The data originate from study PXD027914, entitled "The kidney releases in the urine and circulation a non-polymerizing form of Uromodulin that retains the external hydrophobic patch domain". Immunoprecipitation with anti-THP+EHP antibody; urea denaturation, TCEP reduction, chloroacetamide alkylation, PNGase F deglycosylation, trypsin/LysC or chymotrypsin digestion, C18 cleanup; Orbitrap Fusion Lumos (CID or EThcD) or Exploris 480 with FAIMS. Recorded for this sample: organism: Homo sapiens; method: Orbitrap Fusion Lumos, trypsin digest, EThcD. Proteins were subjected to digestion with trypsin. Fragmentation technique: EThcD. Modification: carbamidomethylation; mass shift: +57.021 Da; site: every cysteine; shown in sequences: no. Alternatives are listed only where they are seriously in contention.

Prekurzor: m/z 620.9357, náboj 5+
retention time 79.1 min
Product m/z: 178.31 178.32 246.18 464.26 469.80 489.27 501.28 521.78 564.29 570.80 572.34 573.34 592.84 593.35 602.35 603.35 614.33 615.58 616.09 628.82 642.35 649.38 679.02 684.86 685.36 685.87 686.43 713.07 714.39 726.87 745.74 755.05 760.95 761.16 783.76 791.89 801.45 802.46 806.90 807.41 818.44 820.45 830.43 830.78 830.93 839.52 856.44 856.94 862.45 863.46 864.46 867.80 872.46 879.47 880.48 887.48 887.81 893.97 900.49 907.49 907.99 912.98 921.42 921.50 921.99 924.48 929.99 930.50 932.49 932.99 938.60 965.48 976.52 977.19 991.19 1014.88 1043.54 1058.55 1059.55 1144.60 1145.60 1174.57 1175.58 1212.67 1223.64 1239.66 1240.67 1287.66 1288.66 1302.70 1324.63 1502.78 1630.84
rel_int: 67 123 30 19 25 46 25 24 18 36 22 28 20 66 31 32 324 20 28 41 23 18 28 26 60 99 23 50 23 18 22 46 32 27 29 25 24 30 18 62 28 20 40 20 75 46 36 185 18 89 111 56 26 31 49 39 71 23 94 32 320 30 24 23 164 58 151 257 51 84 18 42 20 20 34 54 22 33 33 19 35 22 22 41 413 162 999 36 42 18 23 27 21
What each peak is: y2 +VK (246.18), y6 (642.35), z9 (965.48), z12 +DPF (1324.63), z13^2 +K (726.87), z18^3 (679.02), z20^3 +EV (755.05), z23^3 +KPI (867.80), b21^3 (820.45), c4 (501.28), c7 +KPI (839.52), c13^2 (760.95), c15^3 +EK (593.35), c18^3 +DPF (713.07), c23^3 (887.48), c26^3 +DPV (991.19), c23^3 iso1 (887.81)
Candidates, best first:
1. LLCPKPIEVRPVTEKDPFNPQPSDPVK | strong, 90%
Modified residues: only the fixed ones; Molecular formula: C140H226N36O41S; Mass error: -0.2 ppm; Share of listed intensity explained: 11%; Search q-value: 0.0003